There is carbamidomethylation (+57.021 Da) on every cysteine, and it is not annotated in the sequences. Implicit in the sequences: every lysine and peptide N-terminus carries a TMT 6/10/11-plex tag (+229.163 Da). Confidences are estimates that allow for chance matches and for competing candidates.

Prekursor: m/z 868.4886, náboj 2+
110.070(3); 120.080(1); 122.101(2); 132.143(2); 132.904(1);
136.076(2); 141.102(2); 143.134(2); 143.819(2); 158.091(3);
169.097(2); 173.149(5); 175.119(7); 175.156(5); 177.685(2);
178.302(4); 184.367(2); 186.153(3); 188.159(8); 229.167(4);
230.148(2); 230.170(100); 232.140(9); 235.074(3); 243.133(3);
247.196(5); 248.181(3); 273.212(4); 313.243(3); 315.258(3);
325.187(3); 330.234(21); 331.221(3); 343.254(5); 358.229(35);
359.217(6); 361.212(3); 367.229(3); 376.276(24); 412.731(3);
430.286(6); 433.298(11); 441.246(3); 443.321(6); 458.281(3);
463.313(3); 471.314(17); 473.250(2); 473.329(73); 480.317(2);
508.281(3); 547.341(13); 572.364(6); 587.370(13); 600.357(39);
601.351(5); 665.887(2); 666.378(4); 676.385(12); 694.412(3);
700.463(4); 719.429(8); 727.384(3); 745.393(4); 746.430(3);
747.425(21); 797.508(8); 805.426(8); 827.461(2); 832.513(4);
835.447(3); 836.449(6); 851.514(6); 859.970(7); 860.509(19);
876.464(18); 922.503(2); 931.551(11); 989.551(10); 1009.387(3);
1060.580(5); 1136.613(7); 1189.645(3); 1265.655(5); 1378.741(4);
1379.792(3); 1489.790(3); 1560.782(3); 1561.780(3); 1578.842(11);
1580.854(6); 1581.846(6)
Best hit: QLEFLAEENGK
P(correct): 0.99
PTMs: only the fixed ones
Mass error: +3.9 ppm
Backbone bonds with an ion: 10 of 10
From protein: Kinesin-like protein KIF15 (Kif15, Q6P9L6)
Observed mass: 1734.963 Da
Stretches of unproven order: none
Peaks accounted for:
120.080  Imm-F
230.170  whole tag
243.133  int. LE
330.234  a1
358.229  b1
376.276  y1
433.298  y2
443.321  a2
471.314  b2
547.341  y3
572.364  a3
600.357  b3
676.385  y4
719.429  a4
747.425  b4
805.426  y5
832.513  a5
859.970  prec-NH3²⁺
860.509  b5
876.464  y6
931.551  b6
989.551  y7
1060.580  b7
1136.613  y8
1265.655  y9
1378.741  y10

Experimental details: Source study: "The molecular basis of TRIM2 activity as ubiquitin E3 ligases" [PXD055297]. Species listed for the study: Homo sapiens and Mus musculus. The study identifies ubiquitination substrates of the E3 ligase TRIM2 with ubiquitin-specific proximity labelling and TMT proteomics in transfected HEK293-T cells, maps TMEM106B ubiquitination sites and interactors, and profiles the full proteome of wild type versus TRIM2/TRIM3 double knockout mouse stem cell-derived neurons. Recorded for this sample: method: TMT isobaric labelling, high pH reversed-phase fractionation, nanoLC-MS/MS DDA; fraction: fraction 11. Cleavage enzyme: trypsin. Spectra were acquired by HCD fragmentation.